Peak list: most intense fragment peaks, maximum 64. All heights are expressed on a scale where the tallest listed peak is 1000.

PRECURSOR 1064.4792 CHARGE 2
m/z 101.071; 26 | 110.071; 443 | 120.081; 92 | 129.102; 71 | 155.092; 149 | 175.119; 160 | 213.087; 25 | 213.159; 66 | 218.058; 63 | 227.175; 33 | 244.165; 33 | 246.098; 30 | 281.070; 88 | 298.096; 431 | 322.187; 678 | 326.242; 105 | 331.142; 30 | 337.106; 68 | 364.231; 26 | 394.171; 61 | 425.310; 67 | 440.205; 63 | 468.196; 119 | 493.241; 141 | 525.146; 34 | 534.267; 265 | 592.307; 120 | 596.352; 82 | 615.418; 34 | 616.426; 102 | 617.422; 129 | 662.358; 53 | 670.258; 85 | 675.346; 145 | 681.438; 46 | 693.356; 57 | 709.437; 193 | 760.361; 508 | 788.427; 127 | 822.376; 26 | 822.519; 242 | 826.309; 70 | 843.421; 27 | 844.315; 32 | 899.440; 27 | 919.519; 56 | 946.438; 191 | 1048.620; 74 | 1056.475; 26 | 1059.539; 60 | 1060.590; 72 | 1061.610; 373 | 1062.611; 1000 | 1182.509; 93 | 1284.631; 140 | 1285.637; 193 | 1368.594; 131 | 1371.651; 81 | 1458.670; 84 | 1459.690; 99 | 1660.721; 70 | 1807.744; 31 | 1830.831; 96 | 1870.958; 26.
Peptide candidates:
1. HC[+57.0215]GLSDSSPQLWPEPDFR [very high, 99%]
PTMs: carbamidomethylation on C2; Molecular formula: C93H134N26O30S; Calculated monoisotopic mass: 2126.9480 Da; Protein match: Dimethyladenosine transferase 2, mitochondrial (TFB2M, Q9H5Q4); Organism: Homo sapiens; Observed mass: 2126.944 Da; Order not shown by the fragments: H1-C2, G3-L4, S5-D6, P9-Q10, P13-E14, P15-D16
Fragment annotation: imm. Q at 101.071, imm. H at 110.071, imm. F at 120.081, y1 at 175.119, int(PD) at 213.087, int(C[+57.0215]G) at 218.058, b2 at 298.096, y2 at 322.187, int(C[+57.0215]GL) at 331.142, b3-H2O at 337.106, a4 at 440.205, b4 at 468.196, y4 at 534.267, b6 at 670.258, y6 at 760.361, y14-NH3^2 at 822.376, b8-H2O at 826.309, b8 at 844.315, y7 at 946.438, y8 at 1059.539, b11 at 1182.509, y10 at 1284.631, y10+i at 1285.637, b12 at 1368.594, y11 at 1371.651, y16 at 1830.831

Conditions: Source species: Homo sapiens. Sample details: run type: fraction series; strain: HCCLM3; material: cells; health: hepatocellular carcinoma; method: Q Exactive, data-dependent LC-MS/MS. Precursor fragmentation: HCD.